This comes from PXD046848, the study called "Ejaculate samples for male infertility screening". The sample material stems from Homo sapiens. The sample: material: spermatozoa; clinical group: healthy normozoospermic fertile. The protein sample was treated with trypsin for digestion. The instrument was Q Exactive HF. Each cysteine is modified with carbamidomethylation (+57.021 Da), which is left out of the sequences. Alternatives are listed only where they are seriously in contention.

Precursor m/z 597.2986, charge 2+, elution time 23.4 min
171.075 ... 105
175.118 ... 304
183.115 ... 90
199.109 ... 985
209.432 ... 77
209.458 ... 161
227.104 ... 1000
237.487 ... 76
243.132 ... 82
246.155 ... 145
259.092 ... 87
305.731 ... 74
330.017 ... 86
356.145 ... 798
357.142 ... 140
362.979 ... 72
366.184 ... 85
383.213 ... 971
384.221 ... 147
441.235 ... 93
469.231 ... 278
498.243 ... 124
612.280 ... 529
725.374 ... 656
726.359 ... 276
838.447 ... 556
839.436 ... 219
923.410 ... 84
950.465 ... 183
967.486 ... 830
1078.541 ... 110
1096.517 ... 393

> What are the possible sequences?
PEELLNDHAR - very strong

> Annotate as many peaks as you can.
{"175.118": "y1", "246.155": "y2", "383.213": "y3", "498.243": "y4", "612.280": "y5", "725.374": "y6", "838.447": "y7", "967.486": "y8", "1096.517": "y9", "227.104": "b2", "356.145": "b3", "469.231": "b4", "366.184": "y3-NH3", "950.465": "y8-NH3", "1078.541": "y9-H2O", "199.109": "a2", "441.235": "a4", "243.132": "int. EL", "259.092": "int. EE"}

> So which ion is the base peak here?
The annotation at m/z 227.104 is b2, which stands for the first 2 residues (PE), charge 1+.